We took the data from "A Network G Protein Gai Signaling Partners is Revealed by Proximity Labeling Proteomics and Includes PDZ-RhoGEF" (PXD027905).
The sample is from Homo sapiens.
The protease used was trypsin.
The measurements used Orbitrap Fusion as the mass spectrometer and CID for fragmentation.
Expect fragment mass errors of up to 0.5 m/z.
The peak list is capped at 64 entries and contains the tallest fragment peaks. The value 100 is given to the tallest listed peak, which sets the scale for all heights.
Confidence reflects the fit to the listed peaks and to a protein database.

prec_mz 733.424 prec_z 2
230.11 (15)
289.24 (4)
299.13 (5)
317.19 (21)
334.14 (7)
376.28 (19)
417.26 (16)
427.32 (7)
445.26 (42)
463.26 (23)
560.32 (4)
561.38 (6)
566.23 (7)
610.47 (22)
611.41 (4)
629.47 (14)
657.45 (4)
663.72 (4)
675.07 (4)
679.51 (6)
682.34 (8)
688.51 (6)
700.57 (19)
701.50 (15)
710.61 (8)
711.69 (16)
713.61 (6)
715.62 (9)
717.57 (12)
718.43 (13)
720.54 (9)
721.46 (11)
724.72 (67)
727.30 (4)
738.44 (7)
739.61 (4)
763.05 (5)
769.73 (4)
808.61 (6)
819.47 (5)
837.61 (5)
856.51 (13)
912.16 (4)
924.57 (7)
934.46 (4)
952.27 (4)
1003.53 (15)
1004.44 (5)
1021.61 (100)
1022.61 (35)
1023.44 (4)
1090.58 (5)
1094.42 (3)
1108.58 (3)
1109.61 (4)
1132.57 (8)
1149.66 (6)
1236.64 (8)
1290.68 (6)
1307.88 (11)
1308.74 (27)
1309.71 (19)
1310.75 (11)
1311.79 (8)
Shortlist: {"[TMT6plex]-SQPSVQFSK[TMT6plex]": 0.99}
Formula: C60[13C]8H110N14[15N]2O19 | Monoisotopic mass: 1464.8342 Da | Matched intensity: 59% | Cleavages seen: 8 of 8 | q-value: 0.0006 | Protein: Protein FAM171B (FAM171B, Q6P995) | Protein positions: 192-200 | Taxon: Homo sapiens | Order taken from the database: none
Assignments:
y1: 376.28
y2: 463.26
y3: 610.47
y4: 738.44
y5: 837.61
y6: 924.57
y7: 1021.61
y8: 1149.66
b1: 317.19
b2: 445.26
b4: 629.47
b6: 856.51
b7: 1003.53
b8: 1090.58
y4-17: 721.46
y5-18: 819.47
y8-17: 1132.57
b2-18: 427.32
a1: 289.24
a2: 417.26
p-18^2+: 724.72
y4 isotope: 739.61
b7 isotope: 1004.44
y7 isotope: 1022.61